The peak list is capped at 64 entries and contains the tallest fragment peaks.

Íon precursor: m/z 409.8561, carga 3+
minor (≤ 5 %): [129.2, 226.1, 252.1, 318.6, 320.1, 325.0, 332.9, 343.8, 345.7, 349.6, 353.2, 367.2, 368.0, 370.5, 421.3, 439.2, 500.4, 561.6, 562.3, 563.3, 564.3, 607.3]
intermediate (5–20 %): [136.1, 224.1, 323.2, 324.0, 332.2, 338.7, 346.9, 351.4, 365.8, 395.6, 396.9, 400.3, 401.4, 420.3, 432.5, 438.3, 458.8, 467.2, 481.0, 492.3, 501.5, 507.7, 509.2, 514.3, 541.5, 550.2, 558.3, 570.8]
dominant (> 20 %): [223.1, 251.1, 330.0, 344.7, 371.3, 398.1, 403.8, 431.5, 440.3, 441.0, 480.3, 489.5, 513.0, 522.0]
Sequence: SYS[+79.9663]FPKPGHK
Probability: 99%
PTMs: phosphorylation on S3 | Explained intensity: 43% | Cleavages seen: 4 of 9 | Protein match: Tyrosine-protein kinase SYK (Syk, P48025) | Residues: 289-298 | Species: Mus musculus | Measured neutral mass: 1226.546 Da | Order not fixed by the main ion series: S3-K6, P7-H9
Ion assignments:
Y immonium	136.1
a2	223.1
b2	251.1
b3-H3PO4	320.1
b6-H3PO4^2	346.9
b6^2 or b7-H3PO4^2	395.6
precursor-H2O^3	403.8
y4-H2O	420.3
y4	438.3
y8-H3PO4^2	440.3
b4-H3PO4	467.2
y8^2	489.5
b9-H3PO4^2	492.3
y9-H3PO4^2	522.0
b9^2	541.5
b5-H3PO4	564.3
y9^2	570.8

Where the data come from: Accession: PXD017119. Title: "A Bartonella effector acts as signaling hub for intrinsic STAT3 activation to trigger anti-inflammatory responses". Sample organism: Mus musculus. The sample: strain: JAWS II; extract: TiO2 phosphopeptide enrichment. The measurements were made on LTQ Orbitrap Elite. MS2 resolution: low (0.5 m/z tolerance).